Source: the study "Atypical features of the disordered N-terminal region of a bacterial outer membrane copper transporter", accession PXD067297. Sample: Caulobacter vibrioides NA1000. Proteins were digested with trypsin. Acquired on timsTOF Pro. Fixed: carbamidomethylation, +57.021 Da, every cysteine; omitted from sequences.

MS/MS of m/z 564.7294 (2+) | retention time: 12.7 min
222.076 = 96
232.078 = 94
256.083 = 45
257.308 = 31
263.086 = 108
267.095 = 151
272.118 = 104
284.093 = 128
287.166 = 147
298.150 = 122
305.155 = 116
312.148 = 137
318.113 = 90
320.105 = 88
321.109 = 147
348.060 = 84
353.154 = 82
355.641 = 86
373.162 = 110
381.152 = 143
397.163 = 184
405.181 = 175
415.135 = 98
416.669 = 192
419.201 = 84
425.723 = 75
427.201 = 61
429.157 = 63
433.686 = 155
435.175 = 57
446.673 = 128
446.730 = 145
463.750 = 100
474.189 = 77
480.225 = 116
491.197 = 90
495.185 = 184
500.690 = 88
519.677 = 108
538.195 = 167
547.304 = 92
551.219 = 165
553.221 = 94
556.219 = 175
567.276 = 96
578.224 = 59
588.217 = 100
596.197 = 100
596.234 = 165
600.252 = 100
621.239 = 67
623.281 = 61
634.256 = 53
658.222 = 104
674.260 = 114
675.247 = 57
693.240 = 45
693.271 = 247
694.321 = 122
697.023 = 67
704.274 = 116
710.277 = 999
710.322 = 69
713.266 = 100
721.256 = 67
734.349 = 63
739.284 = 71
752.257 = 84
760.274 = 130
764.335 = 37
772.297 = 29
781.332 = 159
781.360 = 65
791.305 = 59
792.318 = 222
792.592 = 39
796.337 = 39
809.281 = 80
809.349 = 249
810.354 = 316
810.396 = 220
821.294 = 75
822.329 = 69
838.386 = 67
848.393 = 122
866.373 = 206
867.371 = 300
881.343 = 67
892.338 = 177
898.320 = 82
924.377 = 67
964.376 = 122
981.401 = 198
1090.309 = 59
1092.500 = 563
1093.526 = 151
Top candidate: DAGHNTNVGDE, 99%
PTMs: none
Precursor error: -3.3 ppm
Bonds covered: 7 of 10
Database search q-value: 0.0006
Source protein: Enolase (eno, B8GW68)
Termini: one end was not made by the enzyme
Order not shown by the fragments: D1-H4
Marked peaks:
- y2, 263.09
- int(VGD), 272.12
- y3, 320.11
- a4, 353.15
- b7²⁺, 355.64
- b4, 381.15
- b8²⁺, 405.18
- b9²⁺, 433.69
- b10²⁺, 491.20
- b5, 495.19
- parent-NH3²⁺, 556.22
- b6-H2O, 578.22
- b6, 596.23
- y6, 634.26
- b7-NH3, 693.27
- b7, 710.28
- b8-NH3, 792.32
- b8, 809.35
- b9, 866.37
- y8-H2O, 867.37
- y9-H2O, 924.38
- b10-NH3, 964.38
- b10, 981.40